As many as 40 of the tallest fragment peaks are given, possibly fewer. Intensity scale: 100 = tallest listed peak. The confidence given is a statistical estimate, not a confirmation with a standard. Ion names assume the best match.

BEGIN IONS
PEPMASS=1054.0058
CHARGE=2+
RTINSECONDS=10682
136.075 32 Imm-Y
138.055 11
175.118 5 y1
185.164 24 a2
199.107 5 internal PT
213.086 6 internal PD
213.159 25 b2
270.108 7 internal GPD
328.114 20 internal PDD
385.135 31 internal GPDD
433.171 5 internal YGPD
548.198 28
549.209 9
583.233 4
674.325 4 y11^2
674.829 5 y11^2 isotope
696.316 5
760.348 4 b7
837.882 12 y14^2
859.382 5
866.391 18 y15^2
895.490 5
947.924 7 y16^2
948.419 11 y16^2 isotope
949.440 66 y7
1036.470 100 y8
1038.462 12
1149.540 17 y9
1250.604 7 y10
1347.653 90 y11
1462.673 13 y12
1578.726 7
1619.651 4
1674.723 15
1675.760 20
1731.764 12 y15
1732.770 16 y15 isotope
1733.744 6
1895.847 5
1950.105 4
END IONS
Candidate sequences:
- VLYGPDDPTISPSYTYYR, 99%
Modified residues: none; Theoretical neutral mass: 2105.9946 Da; Explained intensity: 79%; Protein's organism: Homo sapiens; Measured neutral mass: 2105.997 Da

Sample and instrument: Material from Homo sapiens was analysed. Sample conditions: fraction: 08. Spectra were acquired by HCD fragmentation.